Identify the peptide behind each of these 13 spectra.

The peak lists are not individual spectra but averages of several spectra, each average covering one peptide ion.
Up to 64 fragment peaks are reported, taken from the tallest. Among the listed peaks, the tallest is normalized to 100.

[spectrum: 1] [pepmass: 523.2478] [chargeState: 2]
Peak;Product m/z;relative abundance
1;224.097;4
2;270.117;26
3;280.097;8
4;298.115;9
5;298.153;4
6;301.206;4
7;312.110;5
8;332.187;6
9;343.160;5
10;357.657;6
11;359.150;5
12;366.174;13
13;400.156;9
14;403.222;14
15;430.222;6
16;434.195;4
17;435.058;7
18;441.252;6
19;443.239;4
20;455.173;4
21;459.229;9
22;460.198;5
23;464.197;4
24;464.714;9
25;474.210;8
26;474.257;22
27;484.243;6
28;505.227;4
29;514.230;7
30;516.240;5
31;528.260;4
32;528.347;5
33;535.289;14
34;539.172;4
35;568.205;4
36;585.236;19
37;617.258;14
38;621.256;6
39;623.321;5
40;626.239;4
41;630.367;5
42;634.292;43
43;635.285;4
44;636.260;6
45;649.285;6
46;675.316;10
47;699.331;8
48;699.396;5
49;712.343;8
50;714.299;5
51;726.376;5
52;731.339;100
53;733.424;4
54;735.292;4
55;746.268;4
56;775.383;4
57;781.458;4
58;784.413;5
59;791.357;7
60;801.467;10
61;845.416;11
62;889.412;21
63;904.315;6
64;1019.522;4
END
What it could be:
* QWPC[Carbamidomethyl]AAGQK (99%)
What each peak is: 332.187 is y3 | 403.222 is y4 | 474.257 is y5 | 634.292 is y6 | 731.339 is y7 | 366.174 is y7^2 | 714.299 is b6 | 617.258 is y6-NH3 | 357.657 is y7-NH3^2 | 298.115 is b2-NH3 | 626.239 is b5-NH3 | 514.230 is precursor-H2O^2 | 400.156 is PC[Carbamidomethyl]AA internal | 585.236 is PC[Carbamidomethyl]AAGQ internal | 635.285 is y6 13C

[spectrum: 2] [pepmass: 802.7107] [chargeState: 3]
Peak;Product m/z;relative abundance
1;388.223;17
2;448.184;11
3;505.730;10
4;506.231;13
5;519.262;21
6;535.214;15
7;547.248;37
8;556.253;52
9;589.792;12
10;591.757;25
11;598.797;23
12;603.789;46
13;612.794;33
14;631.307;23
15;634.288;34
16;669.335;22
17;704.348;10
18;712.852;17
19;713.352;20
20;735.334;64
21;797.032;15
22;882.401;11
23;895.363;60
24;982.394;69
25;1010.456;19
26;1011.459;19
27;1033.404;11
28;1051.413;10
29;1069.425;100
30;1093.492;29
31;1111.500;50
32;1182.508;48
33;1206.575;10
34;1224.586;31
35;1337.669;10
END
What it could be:
* TAAWLHSDQTILSSC[Carbamidomethyl]TDMGGVR (99%)
What each peak is: 388.223 is y4 | 519.262 is y5 | 634.288 is y6 | 735.334 is y7 | 895.363 is y8 | 448.184 is y8^2 | 982.394 is y9 | 1069.425 is y10 | 535.214 is y10^2 | 1182.508 is y11 | 591.757 is y11^2 | 882.401 is b8 | 1010.456 is b9 | 505.730 is b9^2 | 1111.500 is b10 | 556.253 is b10^2 | 1224.586 is b11 | 612.794 is b11^2 | 1337.669 is b12 | 669.335 is b12^2 | 712.852 is b13^2 | 1051.413 is y10-H2O | 1093.492 is b10-H2O | 547.248 is b10-H2O^2 | 1206.575 is b11-H2O | 603.789 is b11-H2O^2 | 506.231 is b9^2 13C | 713.352 is b13^2 13C | 1011.459 is b9 13C

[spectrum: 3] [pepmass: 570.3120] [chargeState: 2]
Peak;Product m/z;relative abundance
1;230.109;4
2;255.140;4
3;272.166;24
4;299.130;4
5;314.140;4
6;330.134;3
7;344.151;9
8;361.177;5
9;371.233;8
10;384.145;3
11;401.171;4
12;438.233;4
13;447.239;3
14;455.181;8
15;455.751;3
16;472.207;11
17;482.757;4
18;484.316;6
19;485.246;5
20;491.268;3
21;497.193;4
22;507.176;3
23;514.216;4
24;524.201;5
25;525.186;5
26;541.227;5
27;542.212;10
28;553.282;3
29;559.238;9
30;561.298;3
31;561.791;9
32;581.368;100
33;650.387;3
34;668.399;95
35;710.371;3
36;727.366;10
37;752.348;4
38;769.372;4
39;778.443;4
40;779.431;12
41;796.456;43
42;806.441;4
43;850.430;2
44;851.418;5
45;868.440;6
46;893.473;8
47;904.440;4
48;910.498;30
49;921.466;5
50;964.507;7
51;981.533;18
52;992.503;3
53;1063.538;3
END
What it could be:
* SAANQSPLVPR (99%)
What each peak is: 272.166 is y2 | 371.233 is y3 | 484.316 is y4 | 581.368 is y5 | 668.399 is y6 | 796.456 is y7 | 910.498 is y8 | 455.751 is y8^2 | 981.533 is y9 | 491.268 is y9^2 | 230.109 is b3 | 344.151 is b4 | 472.207 is b5 | 559.238 is b6 | 769.372 is b8 | 868.440 is b9 | 255.140 is y2-NH3 | 650.387 is y6-H2O | 778.443 is y7-H2O | 779.431 is y7-NH3 | 893.473 is y8-NH3 | 447.239 is y8-NH3^2 | 964.507 is y9-NH3 | 482.757 is y9-NH3^2 | 455.181 is b5-NH3 | 541.227 is b6-H2O | 542.212 is b6-NH3 | 752.348 is b8-NH3 | 850.430 is b9-H2O | 851.418 is b9-NH3 | 561.298 is precursor-H2O^2 | 561.791 is precursor-NH3^2 | 314.140 is ANQ internal | 330.134 is NQS internal | 401.171 is ANQS internal

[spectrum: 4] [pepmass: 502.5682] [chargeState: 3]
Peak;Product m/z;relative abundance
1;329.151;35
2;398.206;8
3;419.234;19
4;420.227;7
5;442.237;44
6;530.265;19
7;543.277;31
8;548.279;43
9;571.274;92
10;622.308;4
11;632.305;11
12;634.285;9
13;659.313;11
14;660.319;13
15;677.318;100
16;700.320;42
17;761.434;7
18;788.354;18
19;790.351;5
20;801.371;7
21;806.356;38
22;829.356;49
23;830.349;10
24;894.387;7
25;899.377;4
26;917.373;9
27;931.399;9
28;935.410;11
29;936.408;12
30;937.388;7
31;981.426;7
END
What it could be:
* RGDLEEEEELMR (99%)
What each peak is: 419.234 is y3 | 548.279 is y4 | 677.318 is y5 | 806.356 is y6 | 935.410 is y7 | 329.151 is b3 | 442.237 is b4 | 571.274 is b5 | 700.320 is b6 | 829.356 is b7 | 530.265 is y4-H2O | 659.313 is y5-H2O | 788.354 is y6-H2O | 917.373 is y7-H2O | 543.277 is a5 | 801.371 is a7 | 830.349 is b7 13C | 936.408 is y7 13C

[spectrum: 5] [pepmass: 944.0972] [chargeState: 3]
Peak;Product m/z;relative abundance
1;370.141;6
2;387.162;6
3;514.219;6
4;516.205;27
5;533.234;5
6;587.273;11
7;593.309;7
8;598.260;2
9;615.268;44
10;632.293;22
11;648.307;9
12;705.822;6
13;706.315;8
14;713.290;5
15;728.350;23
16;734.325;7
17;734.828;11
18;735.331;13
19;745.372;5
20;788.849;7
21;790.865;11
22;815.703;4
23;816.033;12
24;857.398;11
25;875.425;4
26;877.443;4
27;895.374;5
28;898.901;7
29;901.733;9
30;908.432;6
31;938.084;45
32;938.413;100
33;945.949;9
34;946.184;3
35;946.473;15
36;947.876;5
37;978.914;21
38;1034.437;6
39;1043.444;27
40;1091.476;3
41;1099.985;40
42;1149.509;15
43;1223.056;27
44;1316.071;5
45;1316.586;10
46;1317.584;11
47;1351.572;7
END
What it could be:
* QAGEFVLEC[Carbamidomethyl]SEIGDDRPLTGC[Carbamidomethyl]SFSR (99%)
What each peak is: 713.290 is y6 | 648.307 is y11^2 | 705.822 is y12^2 | 734.325 is y13^2 | 790.865 is y14^2 | 898.901 is y16^2 | 978.914 is y17^2 | 1043.444 is y18^2 | 1099.985 is y19^2 | 1149.509 is y20^2 | 1223.056 is y21^2 | 1316.071 is y23^2 | 1351.572 is y24^2 | 533.234 is b5 | 632.293 is b6 | 745.372 is b7 | 1034.437 is b9 | 1091.476 is y19-NH3^2 | 516.205 is b5-NH3 | 615.268 is b6-NH3 | 728.350 is b7-NH3 | 857.398 is b8-NH3 | 895.374 is b16-NH3^2 | 938.084 is precursor-H2O^3 | 938.413 is precursor-NH3^3 | 387.162 is DDR internal | 706.315 is y12^2 13C | 734.828 is y13^2 13C | 735.331 is y13^2 13C2 | 1316.586 is y23^2 13C

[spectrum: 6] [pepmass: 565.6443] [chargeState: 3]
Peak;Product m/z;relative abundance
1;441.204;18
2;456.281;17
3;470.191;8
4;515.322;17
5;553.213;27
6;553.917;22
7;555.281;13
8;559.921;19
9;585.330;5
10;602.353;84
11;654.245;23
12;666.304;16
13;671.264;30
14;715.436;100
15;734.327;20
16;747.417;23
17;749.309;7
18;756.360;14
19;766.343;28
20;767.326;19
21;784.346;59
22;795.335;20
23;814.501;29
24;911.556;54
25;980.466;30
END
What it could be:
* SNSASHSIPVLSNLLR (90%)
What each peak is: 515.322 is y4 | 602.353 is y5 | 715.436 is y6 | 814.501 is y7 | 911.556 is y8 | 456.281 is y8^2 | 747.417 is y14^2 | 671.264 is b7 | 784.346 is b8 | 441.204 is b9^2 | 980.466 is b10 | 585.330 is y5-NH3 | 654.245 is b7-NH3 | 766.343 is b8-H2O | 767.326 is b8-NH3 | 756.360 is a8

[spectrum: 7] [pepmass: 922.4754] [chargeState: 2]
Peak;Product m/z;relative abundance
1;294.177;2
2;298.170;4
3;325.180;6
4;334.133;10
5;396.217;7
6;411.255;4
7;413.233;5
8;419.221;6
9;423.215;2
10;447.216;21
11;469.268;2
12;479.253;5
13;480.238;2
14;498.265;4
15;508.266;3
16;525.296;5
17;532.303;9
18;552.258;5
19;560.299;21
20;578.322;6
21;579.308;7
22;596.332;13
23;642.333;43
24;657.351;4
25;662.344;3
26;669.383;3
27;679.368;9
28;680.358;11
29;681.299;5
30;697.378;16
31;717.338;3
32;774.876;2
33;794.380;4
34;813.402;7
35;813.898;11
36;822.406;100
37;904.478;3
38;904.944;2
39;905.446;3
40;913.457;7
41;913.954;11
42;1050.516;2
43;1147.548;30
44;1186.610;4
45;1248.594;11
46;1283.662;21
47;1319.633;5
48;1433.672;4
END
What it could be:
* SLPLNATPQQLEEEFK (99%)
What each peak is: 294.177 is y2 | 423.215 is y3 | 552.258 is y4 | 681.299 is y5 | 794.380 is y6 | 1147.548 is y9 | 1248.594 is y10 | 1319.633 is y11 | 1433.672 is y12 | 717.338 is y12^2 | 822.406 is y14^2 | 298.170 is b3 | 411.255 is b4 | 525.296 is b5 | 596.332 is b6 | 697.378 is b7 | 813.402 is y14-H2O^2 | 813.898 is y14-NH3^2 | 508.266 is b5-NH3 | 578.322 is b6-H2O | 579.308 is b6-NH3 | 679.368 is b7-H2O | 680.358 is b7-NH3 | 904.478 is b9-H2O | 669.383 is a7 | 913.457 is precursor-H2O^2 | 913.954 is precursor-NH3^2 | 325.180 is PLN internal | 396.217 is PLNA internal

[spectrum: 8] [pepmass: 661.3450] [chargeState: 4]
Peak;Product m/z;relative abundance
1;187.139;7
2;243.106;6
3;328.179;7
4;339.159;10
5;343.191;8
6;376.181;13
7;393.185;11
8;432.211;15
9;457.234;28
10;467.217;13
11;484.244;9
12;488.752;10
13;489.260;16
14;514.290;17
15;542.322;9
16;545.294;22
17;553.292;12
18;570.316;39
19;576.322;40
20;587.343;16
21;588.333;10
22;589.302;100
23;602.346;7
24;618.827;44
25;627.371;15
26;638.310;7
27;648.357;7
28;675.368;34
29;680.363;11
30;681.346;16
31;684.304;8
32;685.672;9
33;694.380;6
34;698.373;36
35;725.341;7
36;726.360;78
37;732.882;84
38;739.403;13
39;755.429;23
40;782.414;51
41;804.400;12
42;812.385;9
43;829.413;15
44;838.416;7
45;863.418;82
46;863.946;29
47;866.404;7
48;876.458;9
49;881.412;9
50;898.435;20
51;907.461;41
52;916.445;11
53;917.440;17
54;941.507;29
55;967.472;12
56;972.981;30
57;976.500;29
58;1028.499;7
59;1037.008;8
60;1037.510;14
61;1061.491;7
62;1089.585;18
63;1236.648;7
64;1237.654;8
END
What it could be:
* TLQNLQMSYVDLFLIHHPVSMR (99%)
What each peak is: 393.185 is y3 | 589.302 is y5 | 726.360 is y6 | 863.418 is y7 | 432.211 is y7^2 | 976.500 is y8 | 488.752 is y8^2 | 1089.585 is y9 | 545.294 is y9^2 | 1236.648 is y10 | 618.827 is y10^2 | 675.368 is y11^2 | 732.882 is y12^2 | 782.414 is y13^2 | 863.946 is y14^2 | 907.461 is y15^2 | 972.981 is y16^2 | 1037.008 is y17^2 | 343.191 is b3 | 457.234 is b4 | 570.316 is b5 | 698.373 is b6 | 829.413 is b7 | 916.445 is b8 | 1028.499 is y17-NH3^2 | 553.292 is b5-NH3 | 680.363 is b6-H2O | 681.346 is b6-NH3 | 812.385 is b7-NH3 | 898.435 is b8-H2O | 1061.491 is b9-H2O | 187.139 is a2 | 542.322 is a5 | 243.106 is QN internal | 328.179 is VDL internal | 376.181 is DLF internal | 484.244 is QNLQ internal | 489.260 is DLFL internal | 1037.510 is y17^2 13C | 1237.654 is y10 13C

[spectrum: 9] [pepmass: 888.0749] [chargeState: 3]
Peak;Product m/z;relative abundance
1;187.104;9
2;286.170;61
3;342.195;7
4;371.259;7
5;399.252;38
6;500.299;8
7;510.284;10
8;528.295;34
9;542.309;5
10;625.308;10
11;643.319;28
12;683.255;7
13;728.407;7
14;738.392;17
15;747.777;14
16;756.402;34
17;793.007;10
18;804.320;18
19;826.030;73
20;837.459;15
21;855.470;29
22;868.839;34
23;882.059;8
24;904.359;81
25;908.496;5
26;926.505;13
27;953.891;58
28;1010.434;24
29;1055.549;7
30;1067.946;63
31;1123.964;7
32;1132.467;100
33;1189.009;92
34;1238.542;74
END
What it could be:
* SVVLEDLVAELEDDDDDKEDEAAK (90%)
What each peak is: 683.255 is y12^2 | 747.777 is y13^2 | 804.320 is y14^2 | 868.839 is y15^2 | 904.359 is y16^2 | 953.891 is y17^2 | 1010.434 is y18^2 | 1067.946 is y19^2 | 1132.467 is y20^2 | 1189.009 is y21^2 | 793.007 is y21^3 | 1238.542 is y22^2 | 826.030 is y22^3 | 187.104 is b2 | 286.170 is b3 | 399.252 is b4 | 528.295 is b5 | 643.319 is b6 | 756.402 is b7 | 855.470 is b8 | 926.505 is b9 | 1055.549 is b10 | 510.284 is b5-H2O | 625.308 is b6-H2O | 738.392 is b7-H2O | 837.459 is b8-H2O | 908.496 is b9-H2O | 371.259 is a4 | 500.299 is a5 | 728.407 is a7 | 882.059 is precursor-H2O^3 | 342.195 is VLE internal

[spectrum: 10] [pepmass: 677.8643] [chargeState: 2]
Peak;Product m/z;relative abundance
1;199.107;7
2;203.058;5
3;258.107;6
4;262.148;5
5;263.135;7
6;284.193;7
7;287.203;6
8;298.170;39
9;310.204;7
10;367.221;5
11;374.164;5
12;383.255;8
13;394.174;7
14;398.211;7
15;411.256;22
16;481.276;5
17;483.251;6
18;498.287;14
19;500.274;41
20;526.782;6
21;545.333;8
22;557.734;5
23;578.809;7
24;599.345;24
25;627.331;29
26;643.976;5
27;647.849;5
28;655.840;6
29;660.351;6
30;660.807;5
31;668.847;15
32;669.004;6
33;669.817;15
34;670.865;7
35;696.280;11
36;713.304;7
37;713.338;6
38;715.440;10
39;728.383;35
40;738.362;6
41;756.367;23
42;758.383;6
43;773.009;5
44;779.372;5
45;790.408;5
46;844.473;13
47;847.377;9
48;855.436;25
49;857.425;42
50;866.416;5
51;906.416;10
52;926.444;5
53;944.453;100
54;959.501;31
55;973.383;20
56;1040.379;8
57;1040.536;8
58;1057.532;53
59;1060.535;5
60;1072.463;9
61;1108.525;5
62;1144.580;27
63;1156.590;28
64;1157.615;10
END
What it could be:
* TPVLSEEVPVER (99%)
What each peak is: 500.274 is y4 | 599.345 is y5 | 728.383 is y6 | 857.425 is y7 | 944.453 is y8 | 1057.532 is y9 | 1156.590 is y10 | 578.809 is y10^2 | 199.107 is b2 | 298.170 is b3 | 411.256 is b4 | 498.287 is b5 | 627.331 is b6 | 756.367 is b7 | 855.436 is b8 | 483.251 is y4-NH3 | 926.444 is y8-H2O | 738.362 is b7-H2O | 383.255 is a4 | 668.847 is precursor-H2O^2 | 310.204 is PVL internal

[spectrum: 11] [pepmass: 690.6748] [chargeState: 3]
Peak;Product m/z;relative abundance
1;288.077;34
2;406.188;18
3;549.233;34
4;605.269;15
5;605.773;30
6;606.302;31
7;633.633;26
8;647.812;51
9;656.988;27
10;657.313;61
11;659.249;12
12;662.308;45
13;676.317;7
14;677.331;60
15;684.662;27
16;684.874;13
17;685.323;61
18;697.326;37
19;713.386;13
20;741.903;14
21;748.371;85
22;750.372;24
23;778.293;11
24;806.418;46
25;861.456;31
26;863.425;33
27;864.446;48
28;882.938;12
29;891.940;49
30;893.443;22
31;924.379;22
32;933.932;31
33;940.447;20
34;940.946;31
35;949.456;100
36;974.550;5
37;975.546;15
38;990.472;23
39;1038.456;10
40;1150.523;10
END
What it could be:
* TADGDEGGKHQLIAATVSDGK (99%)
What each peak is: 406.188 is y4 | 606.302 is y6 | 677.331 is y7 | 748.371 is y8 | 861.456 is y9 | 974.550 is y10 | 863.425 is y17^2 | 891.940 is y18^2 | 949.456 is y19^2 | 656.988 is y20^3 | 605.269 is b12^2 | 697.326 is b14^2 | 933.932 is b19^2 | 882.938 is y18-H2O^2 | 940.447 is y19-H2O^2 | 940.946 is y19-NH3^2 | 684.662 is precursor-H2O^3 | 288.077 is DGD internal | 657.313 is y20^3 13C

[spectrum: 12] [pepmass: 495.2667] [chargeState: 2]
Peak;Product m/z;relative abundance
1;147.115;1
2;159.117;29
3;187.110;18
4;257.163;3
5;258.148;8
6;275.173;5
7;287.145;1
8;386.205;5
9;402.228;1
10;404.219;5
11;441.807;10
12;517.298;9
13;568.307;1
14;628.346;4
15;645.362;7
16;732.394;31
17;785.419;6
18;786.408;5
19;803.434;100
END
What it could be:
* SVASQLEQK (99%)
What each peak is: 147.115 is y1 | 275.173 is y2 | 404.219 is y3 | 517.298 is y4 | 645.362 is y5 | 732.394 is y6 | 803.434 is y7 | 402.228 is y7^2 | 187.110 is b2 | 258.148 is b3 | 257.163 is y2-H2O | 386.205 is y3-H2O | 628.346 is y5-NH3 | 785.419 is y7-H2O | 786.408 is y7-NH3 | 568.307 is b6-H2O | 159.117 is a2

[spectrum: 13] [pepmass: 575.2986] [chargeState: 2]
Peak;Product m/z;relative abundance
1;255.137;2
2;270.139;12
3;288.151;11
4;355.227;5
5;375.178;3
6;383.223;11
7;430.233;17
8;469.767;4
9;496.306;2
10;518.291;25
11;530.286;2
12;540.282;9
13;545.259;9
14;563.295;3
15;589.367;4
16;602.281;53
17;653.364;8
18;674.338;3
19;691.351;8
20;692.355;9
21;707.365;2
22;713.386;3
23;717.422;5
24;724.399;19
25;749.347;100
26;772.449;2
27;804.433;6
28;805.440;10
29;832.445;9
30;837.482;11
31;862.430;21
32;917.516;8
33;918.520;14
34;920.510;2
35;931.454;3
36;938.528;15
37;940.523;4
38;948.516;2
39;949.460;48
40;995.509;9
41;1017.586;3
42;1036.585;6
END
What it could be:
* SLSIFGDSAPR (99%)
What each peak is: 430.233 is y4 | 545.259 is y5 | 602.281 is y6 | 749.347 is y7 | 375.178 is y7^2 | 862.430 is y8 | 949.460 is y9 | 288.151 is b3 | 931.454 is y9-H2O | 270.139 is b3-H2O | 383.223 is b4-H2O | 530.286 is b5-H2O

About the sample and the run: Organism(s): Zea mays. Peptide fragmentation: CID.